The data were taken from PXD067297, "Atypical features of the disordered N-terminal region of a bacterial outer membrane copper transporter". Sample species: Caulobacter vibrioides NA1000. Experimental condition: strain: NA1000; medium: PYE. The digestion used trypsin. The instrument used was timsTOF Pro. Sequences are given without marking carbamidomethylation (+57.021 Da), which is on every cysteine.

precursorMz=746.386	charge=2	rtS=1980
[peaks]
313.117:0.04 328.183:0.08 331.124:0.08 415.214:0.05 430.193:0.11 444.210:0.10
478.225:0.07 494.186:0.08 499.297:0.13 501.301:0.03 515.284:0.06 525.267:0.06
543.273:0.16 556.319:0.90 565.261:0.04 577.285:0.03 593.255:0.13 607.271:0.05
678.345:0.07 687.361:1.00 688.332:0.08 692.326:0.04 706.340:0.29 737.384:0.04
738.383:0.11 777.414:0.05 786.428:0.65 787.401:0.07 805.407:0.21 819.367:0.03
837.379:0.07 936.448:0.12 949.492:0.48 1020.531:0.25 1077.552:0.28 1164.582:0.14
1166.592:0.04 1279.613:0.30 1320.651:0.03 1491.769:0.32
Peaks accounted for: 499.30: y4 | 556.32: y5 | 687.36: y6 | 786.43: y7 | 949.49: y8 | 1020.53: y9 | 1077.55: y10 | 1164.58: y11 | 1279.61: y12 | 328.18: b3 | 415.21: b4 | 543.27: b6 | 706.34: b7 | 805.41: b8 | 936.45: b9 | 525.27: b6-H2O | 688.33: b7-H2O | 787.40: b8-H2O | 515.28: a6 | 678.35: a7 | 777.41: a8 | 737.38: prec-H2O²⁺ | 1491.77: prec | 331.12: int. DSGA
ID: VLDSGAYVMGPQVR
Confidence in the match: 99%
Mods: none | Elemental formula: C65H106N18O20S | Monoisotopic mass: 1490.7551 Da | Bond coverage: 9 of 13 | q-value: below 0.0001 | From protein: 3-amino-5-hydroxybenzoic acid synthase family (CCNA_03726, A0A0H3CCY7) | Species: Caulobacter vibrioides | Measured neutral mass: 1490.757 Da | Residues whose order the peaks leave open: V1-L2, P11-R14